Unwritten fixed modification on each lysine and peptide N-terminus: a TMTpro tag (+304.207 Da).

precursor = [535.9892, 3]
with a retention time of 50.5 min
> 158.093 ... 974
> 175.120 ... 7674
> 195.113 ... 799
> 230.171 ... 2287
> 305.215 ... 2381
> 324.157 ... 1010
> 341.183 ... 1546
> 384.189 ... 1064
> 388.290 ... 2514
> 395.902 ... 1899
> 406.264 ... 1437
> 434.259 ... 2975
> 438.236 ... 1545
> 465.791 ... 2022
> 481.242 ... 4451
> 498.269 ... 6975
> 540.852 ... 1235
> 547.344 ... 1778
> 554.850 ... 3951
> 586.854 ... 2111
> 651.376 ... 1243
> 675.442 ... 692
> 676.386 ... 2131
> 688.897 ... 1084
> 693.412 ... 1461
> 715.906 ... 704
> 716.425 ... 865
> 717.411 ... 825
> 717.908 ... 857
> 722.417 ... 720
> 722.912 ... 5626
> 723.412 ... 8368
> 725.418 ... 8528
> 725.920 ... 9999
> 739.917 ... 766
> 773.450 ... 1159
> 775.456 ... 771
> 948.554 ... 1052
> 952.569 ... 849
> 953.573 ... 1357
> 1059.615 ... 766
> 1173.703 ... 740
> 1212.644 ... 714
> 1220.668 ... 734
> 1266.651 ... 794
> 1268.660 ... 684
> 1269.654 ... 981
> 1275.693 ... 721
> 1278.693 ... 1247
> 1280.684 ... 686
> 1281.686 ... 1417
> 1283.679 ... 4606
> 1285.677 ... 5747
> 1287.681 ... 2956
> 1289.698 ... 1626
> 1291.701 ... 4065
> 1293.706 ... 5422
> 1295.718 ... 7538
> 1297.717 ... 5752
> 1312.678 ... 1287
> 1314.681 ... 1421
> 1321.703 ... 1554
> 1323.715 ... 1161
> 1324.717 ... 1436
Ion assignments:
y1 +R: 175.120
y4 +PPE: 498.269
y5(2+) +K: 465.791
y6 +E: 1059.615
y7(2+) +I: 586.854
b1 +E: 434.259
b2 +I: 547.344
b3 +E: 676.386
b4(2+) +K: 554.850
b7(2+) +PPE: 716.425
y1-17: 158.093
y3-17: 384.189
y4-17: 481.242
a1: 406.264
internal-PPE: 324.157
internal-IEK: 675.442
cleaved tag: 305.215
Best match: EIEKPPER, 99%
Modifications: only the fixed ones
Monoisotopic mass: 1604.9383 Da
Explained intensity: 28%
Cleavages seen: 5 of 7
Protein match: Zinc finger MYM-type protein 3 (Zmym3, Q9JLM4)
Location: 230-237
Species: Mus musculus

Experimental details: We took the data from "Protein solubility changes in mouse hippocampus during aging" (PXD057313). The sample analysed here came from Mus musculus. Digestion protease: trypsin. The spectra come from Orbitrap Exploris 480, and fragmentation was by HCD.